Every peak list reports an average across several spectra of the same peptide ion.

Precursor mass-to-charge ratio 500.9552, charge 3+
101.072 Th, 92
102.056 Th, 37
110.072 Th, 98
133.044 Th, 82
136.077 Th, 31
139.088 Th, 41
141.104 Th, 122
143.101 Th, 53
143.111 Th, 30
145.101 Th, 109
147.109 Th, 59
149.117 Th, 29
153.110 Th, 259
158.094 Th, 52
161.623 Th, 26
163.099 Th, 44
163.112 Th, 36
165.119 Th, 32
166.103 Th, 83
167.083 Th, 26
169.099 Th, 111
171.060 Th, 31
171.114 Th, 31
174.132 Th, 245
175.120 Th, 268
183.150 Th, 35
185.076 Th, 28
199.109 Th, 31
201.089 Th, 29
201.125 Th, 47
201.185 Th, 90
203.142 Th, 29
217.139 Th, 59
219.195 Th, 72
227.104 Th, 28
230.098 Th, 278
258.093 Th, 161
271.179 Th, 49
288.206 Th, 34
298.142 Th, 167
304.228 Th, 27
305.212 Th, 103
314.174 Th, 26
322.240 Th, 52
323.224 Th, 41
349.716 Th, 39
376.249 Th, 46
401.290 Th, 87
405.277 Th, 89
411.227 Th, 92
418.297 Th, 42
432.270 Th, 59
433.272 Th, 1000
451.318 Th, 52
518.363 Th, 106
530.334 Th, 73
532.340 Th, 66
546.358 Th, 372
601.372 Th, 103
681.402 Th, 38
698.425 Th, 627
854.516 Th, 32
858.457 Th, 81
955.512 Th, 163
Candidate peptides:
  (+304.21)-QLPC(+57.02)PAELLR [0.99]
Chemical formula: C59[13C]7H113N18[15N]O18S
Calculated mass: 1499.8437 Da
Matched intensity: 68%
Species: Escherichia coli
Order not shown by the fragments: none
Assignments:
101.072 Th, 92 "immonium Q"
102.056 Th, 37 "immonium E"
110.072 Th, 98 "n/a"
133.044 Th, 82 "immonium C(cam)"
136.077 Th, 31 "n/a"
139.088 Th, 41 "n/a"
141.104 Th, 122 "int. PA-CO"
143.101 Th, 53 "n/a"
143.111 Th, 30 "n/a"
145.101 Th, 109 "n/a"
147.109 Th, 59 "n/a"
149.117 Th, 29 "n/a"
153.110 Th, 259 "n/a"
158.094 Th, 52 "y1-NH3"
161.623 Th, 26 "n/a"
163.099 Th, 44 "n/a"
163.112 Th, 36 "n/a"
165.119 Th, 32 "n/a"
166.103 Th, 83 "n/a"
167.083 Th, 26 "n/a"
169.099 Th, 111 "int. PA"
171.060 Th, 31 "n/a"
171.114 Th, 31 "n/a"
174.132 Th, 245 "n/a"
175.120 Th, 268 "y1"
183.150 Th, 35 "n/a"
185.076 Th, 28 "n/a"
199.109 Th, 31 "n/a"
201.089 Th, 29 "int. AE"
201.125 Th, 47 "n/a"
201.185 Th, 90 "n/a"
203.142 Th, 29 "n/a"
217.139 Th, 59 "n/a"
219.195 Th, 72 "n/a"
227.104 Th, 28 "n/a"
230.098 Th, 278 "int. PC(+57.02)-CO"
258.093 Th, 161 "int. PC(+57.02)"
271.179 Th, 49 "y2-NH3"
288.206 Th, 34 "y2"
298.142 Th, 167 "int. PAE"
304.228 Th, 27 "n/a"
305.212 Th, 103 "intact tag"
314.174 Th, 26 "int. AEL"
322.240 Th, 52 "n/a"
323.224 Th, 41 "n/a"
349.716 Th, 39 "y6++"
376.249 Th, 46 "n/a"
401.290 Th, 87 "y3"
405.277 Th, 89 "a1"
411.227 Th, 92 "int. PAEL"
418.297 Th, 42 "n/a"
432.270 Th, 59 "n/a"
433.272 Th, 1000 "b1"
451.318 Th, 52 "n/a"
518.363 Th, 106 "a2"
530.334 Th, 73 "y4"
532.340 Th, 66 "n/a"
546.358 Th, 372 "b2"
601.372 Th, 103 "y5"
681.402 Th, 38 "y6-NH3"
698.425 Th, 627 "y6"
854.516 Th, 32 "n/a"
858.457 Th, 81 "y7"
955.512 Th, 163 "y8"

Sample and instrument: The sample is from Escherichia coli. Fragmentation used: HCD.